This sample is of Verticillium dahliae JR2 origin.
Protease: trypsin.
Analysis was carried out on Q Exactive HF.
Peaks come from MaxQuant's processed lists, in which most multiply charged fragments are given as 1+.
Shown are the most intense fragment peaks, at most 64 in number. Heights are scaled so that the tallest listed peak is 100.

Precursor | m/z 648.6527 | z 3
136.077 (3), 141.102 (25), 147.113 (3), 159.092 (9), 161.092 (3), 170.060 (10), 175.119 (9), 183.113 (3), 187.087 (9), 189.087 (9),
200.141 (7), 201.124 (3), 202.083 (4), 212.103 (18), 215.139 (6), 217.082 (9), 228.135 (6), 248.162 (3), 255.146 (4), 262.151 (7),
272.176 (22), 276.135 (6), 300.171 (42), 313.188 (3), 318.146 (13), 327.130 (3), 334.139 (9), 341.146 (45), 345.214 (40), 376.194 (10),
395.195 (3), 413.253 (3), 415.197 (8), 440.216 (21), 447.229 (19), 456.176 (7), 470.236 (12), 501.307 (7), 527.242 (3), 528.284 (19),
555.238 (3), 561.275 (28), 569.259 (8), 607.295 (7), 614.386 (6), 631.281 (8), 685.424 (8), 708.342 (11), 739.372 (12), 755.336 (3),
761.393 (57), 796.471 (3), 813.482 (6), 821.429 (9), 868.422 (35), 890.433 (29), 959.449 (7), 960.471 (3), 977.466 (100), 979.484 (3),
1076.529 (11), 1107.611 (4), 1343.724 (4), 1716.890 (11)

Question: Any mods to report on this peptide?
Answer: Negative.

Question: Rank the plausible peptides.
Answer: IWLDPNEVSEISNANSR
Match confidence: 99%

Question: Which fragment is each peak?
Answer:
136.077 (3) [unassigned], 141.102 (25) [unassigned], 147.113 (3) [unassigned], 159.092 (9) [immonium W], 161.092 (3) [unassigned], 170.060 (10) [unassigned], 175.119 (9) [y1], 183.113 (3) [internal IS-H2O], 187.087 (9) [unassigned], 189.087 (9) [internal SE-CO],
200.141 (7) [unassigned], 201.124 (3) [internal IS], 202.083 (4) [internal SN], 212.103 (18) [internal PN], 215.139 (6) [unassigned], 217.082 (9) [internal SE], 228.135 (6) [unassigned], 248.162 (3) [unassigned], 255.146 (4) [unassigned], 262.151 (7) [y2],
272.176 (22) [a2], 276.135 (6) [unassigned], 300.171 (42) [b2], 313.188 (3) [unassigned], 318.146 (13) [unassigned], 327.130 (3) [internal DPN], 334.139 (9) [unassigned], 341.146 (45) [internal PNE], 345.214 (40) [unassigned], 376.194 (10) [y3],
395.195 (3) [unassigned], 413.253 (3) [b3], 415.197 (8) [internal WLD], 440.216 (21) [internal LDPN], 447.229 (19) [y4], 456.176 (7) [internal DPNE], 470.236 (12) [unassigned], 501.307 (7) [unassigned], 527.242 (3) [unassigned], 528.284 (19) [b4],
555.238 (3) [unassigned], 561.275 (28) [y5], 569.259 (8) [unassigned], 607.295 (7) [unassigned], 614.386 (6) [unassigned], 631.281 (8) [y6-NH3], 685.424 (8) [unassigned], 708.342 (11) [unassigned], 739.372 (12) [b6], 755.336 (3) [unassigned],
761.393 (57) [y7], 796.471 (3) [unassigned], 813.482 (6) [unassigned], 821.429 (9) [unassigned], 868.422 (35) [b7], 890.433 (29) [y8], 959.449 (7) [y9-H2O], 960.471 (3) [unassigned], 977.466 (100) [y9], 979.484 (3) [unassigned],
1076.529 (11) [y10], 1107.611 (4) [unassigned], 1343.724 (4) [unassigned], 1716.890 (11) [unassigned]